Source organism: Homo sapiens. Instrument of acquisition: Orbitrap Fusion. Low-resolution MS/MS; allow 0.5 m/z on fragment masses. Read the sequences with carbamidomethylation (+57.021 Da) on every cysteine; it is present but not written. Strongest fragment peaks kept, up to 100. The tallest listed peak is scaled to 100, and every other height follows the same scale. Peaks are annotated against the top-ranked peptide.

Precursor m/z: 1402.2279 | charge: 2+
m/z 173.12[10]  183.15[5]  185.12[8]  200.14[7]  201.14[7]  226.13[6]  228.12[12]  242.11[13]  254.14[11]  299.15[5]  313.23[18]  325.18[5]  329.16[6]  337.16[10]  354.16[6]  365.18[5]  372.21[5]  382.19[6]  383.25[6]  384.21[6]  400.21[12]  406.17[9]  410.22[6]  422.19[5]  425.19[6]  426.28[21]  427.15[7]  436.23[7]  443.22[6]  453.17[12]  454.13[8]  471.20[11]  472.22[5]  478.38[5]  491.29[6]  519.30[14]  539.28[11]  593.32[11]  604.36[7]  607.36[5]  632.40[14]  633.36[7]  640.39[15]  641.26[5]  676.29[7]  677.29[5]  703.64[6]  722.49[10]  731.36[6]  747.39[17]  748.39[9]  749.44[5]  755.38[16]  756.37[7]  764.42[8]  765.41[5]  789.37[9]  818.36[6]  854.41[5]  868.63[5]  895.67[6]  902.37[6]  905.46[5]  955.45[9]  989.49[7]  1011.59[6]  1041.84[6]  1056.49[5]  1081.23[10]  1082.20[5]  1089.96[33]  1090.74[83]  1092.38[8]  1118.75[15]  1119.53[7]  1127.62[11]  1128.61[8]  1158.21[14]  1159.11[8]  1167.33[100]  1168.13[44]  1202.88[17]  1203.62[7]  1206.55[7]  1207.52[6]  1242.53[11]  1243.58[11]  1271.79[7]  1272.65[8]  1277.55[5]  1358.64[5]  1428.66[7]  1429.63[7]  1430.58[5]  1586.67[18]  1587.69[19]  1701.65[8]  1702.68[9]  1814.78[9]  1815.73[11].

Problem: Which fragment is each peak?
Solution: {"y2 +SK[Label:13C(6)15N(2)]": 242.11, "y3 +A": 313.23, "y4 +L": 426.28, "y5 +L": 539.28, "y6 +T": 640.39, "y7 +D": 755.38, "y8 +V": 854.41, "y9 +T": 955.45, "y10 +T": 1056.49, "y11 +A": 1127.62, "y12 +D": 1242.53, "y16": 1586.67, "y18 +LD": 1814.78, "y22²⁺": 1089.96, "y23²⁺ +G": 1118.75, "y24²⁺ +P": 1167.33, "y25²⁺ +A": 1202.88, "b2 +AT": 173.12, "b4 +VQ": 400.21, "b5 +A": 471.20, "b8 +PGP": 722.49, "b11 +PGL": 989.49, "y22-H2O²⁺": 1081.23, "y24-H2O²⁺": 1158.21, "b3-H2O": 254.14, "b4-H2O": 382.19, "b5-H2O": 453.17, "b7-H2O": 607.36, "b15-NH3": 1358.64, "a4": 372.21, "a5": 443.22, "y4 13C": 427.15, "y6 13C": 641.26, "y7 13C": 756.37, "y11 13C": 1128.61, "y16 13C": 1587.69, "y18 13C": 1815.73}

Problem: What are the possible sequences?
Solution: ATVQAPGPPGLLDGTADDATTVDTLLASK[Label:13C(6)15N(2)]
Certainty: near certain, 99%

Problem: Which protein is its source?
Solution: Integrator complex assembly factor BRAT1 (BRAT1, Q6PJG6), residues 330 to 358.

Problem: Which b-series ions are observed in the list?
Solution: b2, b4, b5, b8 and b11.

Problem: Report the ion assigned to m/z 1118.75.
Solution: m/z 1118.75 is identified as y23²⁺, representing the last 23 residues (GPPGLLDGTADDATTVDTLLASK), charge 2+.

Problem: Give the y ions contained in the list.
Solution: y2, y3, y4, y5, y6, y7, y8, y9, y10, y11, y12, y16, y18, y22, y23, y24 and y25.